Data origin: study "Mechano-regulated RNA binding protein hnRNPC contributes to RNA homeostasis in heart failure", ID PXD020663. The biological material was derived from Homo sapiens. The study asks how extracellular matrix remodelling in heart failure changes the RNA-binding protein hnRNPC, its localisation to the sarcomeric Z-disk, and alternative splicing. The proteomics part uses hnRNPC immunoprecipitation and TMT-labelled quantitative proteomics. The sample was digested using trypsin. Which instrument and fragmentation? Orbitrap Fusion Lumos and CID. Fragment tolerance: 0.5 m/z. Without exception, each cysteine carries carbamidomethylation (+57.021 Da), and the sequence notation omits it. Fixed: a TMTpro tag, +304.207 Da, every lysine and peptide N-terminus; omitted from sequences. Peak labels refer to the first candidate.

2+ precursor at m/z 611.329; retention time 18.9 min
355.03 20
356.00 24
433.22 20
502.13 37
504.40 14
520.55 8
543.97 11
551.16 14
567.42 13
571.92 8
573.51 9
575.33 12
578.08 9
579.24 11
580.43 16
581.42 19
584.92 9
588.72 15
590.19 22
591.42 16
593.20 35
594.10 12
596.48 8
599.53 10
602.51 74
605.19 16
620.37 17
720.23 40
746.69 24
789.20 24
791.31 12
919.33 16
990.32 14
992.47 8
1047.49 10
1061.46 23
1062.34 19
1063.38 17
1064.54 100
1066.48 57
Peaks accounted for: 502.13 is y4, 789.20 is y7, 433.22 is b1, 504.40 is b2, 720.23 is b4, 791.31 is b5, 919.33 is b6, 1047.49 is b7, 602.51 is p-H2O^2+
Potential peptides:
#1 QASEAQQR - confident, 99%
PTMs: only the fixed ones | Theoretical neutral mass: 1220.6434 Da | Matched intensity: 29% | Backbone bonds with an ion: 6 of 7 | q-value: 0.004 | Protein match: Laminin subunit beta-2 (LAMB2, P55268) | Protein positions: 1483-1490 | Protein's organism: Homo sapiens | Observed mass: 1220.643 Da | Residues whose order the peaks leave open: S3-E4